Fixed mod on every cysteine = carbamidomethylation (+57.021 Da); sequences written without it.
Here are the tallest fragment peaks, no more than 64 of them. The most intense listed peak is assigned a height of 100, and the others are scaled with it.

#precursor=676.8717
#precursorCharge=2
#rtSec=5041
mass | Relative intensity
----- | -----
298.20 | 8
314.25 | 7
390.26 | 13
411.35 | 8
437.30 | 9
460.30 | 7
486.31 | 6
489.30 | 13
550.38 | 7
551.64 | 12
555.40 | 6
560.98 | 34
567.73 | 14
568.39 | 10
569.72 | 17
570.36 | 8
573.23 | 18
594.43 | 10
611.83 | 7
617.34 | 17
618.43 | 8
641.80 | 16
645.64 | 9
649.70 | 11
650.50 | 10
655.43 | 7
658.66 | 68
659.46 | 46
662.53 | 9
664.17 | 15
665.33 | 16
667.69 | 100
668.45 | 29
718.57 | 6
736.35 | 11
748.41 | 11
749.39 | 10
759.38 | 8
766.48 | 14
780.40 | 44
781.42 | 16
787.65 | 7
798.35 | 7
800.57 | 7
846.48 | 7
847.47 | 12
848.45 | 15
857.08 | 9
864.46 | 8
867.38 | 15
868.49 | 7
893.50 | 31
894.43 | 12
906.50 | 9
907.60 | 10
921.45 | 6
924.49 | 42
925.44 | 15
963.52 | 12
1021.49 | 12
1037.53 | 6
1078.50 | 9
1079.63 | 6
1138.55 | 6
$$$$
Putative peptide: LTTLGTTDLYVR, high
Molecular formula: C60H101N15O20 | Precursor mass error: -4.3 ppm | Bond coverage: 8 of 11 | Observed mass: 1351.729 Da | Residues the ladder does not order: L1-T2, Y10-R12
Fragment matches: 298.20 (b3-H2O+) | 411.35 (b4-H2O+) | 437.30 (y3+) | 486.31 (b5+) | 550.38 (y4+) | 560.98 (y10-H2O++) | 665.33 (y5+) | 667.69 (prec-H2O++) | 748.41 (y6-H2O+) | 766.48 (y6+) | 867.38 (y7+) | 868.49 (y7+ iso1) | 906.50 (y8-H2O+) | 924.49 (y8+) | 925.44 (y8+ iso1) | 1037.53 (y9+) | 1138.55 (y10+)

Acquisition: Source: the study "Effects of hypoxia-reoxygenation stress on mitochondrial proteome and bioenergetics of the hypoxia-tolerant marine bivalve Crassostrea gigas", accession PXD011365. Species: Magallana gigas. Recorded for this sample: material: gill mitochondria; extract: phosphoprotein-enriched mitochondrial proteins. Digestion protease: trypsin. Fragmented using CID. Fragment m/z values are accurate only to about 0.5.